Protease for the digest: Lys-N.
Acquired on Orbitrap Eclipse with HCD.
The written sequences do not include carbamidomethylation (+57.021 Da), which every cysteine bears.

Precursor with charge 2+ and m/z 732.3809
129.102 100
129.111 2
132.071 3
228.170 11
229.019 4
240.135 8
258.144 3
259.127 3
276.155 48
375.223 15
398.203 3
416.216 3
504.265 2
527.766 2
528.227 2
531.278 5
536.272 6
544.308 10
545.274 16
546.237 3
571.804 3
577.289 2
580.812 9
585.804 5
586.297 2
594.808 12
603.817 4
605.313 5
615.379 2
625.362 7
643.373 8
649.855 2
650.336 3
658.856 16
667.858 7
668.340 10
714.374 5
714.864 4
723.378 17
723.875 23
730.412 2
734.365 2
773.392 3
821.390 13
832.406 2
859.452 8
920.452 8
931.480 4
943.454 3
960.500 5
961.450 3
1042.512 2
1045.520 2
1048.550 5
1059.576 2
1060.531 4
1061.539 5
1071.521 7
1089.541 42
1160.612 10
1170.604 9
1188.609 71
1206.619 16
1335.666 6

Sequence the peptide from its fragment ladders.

The 2+ precursor ion, m/z 732.3809, has neutral mass 1462.747 Da.

Take water plus a proton (19.018) as the start and read the y series from the C-terminus:
y2 276.155: +257.137 = perhaps E + K, or R + T (order unknown)
y3 375.223: +99.068 = V
y4 504.265: +129.042 = E
y5 605.313: +101.048 = T
y7 821.390: +216.077 = perhaps D + T, or E + S (order unknown)
y8 920.452: +99.062 = V
y9 1048.550: +128.098 = K
y11 1206.619: +158.069 = perhaps A + S, or G + T (order unknown)
y12 1335.666: +129.047 = E
The gap from the last y ion to the whole peptide (MH+) is 128.09, which corresponds to K

b fragments, read from the N-terminus, starting with one proton (1.007):
b2 258.144: +257.137 = perhaps E + K, or R + T (order unknown)
b4 416.216: +158.072 = perhaps A + S, or G + T (order unknown)
b5 544.308: +128.092 = K
b6 643.373: +99.065 = V
b7 730.412: +87.039 = S
b8 859.452: +129.040 = E
b9 960.500: +101.048 = T
b10 1089.541: +129.041 = E
b11 1188.609: +99.068 = V
From the last b ion to the whole peptide (MH+ - H2O): 257.13 = perhaps A + W, or E + K, or R + T (order unknown)

So far the sequence reads KE<158.072>KVSETEV<257.137>, with masses in place of the unread parts.

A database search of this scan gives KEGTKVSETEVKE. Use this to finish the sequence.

GT accounts for the 158.072 gap (calc. 158.069).
KE accounts for the 257.137 gap (calc. 257.138).
The whole peptide comes to 1462.752 Da, against 1462.747 measured.

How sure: 0.99
Peak annotations: 228.170 is internal KV; 240.135 is b2-H2O; 258.144 is b2; 259.127 is y2-NH3; 276.155 is y2; 375.223 is y3; 398.203 is b4-H2O; 416.216 is b4; 504.265 is y4; 536.272 is b10-H2O++; 544.308 is b5; 545.274 is b10++; 585.804 is b11-H2O++; 586.297 is b11-NH3++; 594.808 is b11++; 603.817 is y11++; 605.313 is y5; 615.379 is a6; 625.362 is b6-H2O; 643.373 is b6; 649.855 is b12-H2O++; 650.336 is b12-NH3++; 658.856 is b12++; 668.340 is y12++; 723.378 is parent-H2O++; 723.875 is parent-NH3++; 730.412 is b7; 821.390 is y7; 859.452 is b8; 920.452 is y8; 960.500 is b9; 1048.550 is y9; 1061.539 is a10; 1071.521 is b10-H2O; 1089.541 is b10; 1160.612 is a11; 1170.604 is b11-H2O; 1188.609 is b11; 1206.619 is y11; 1335.666 is y12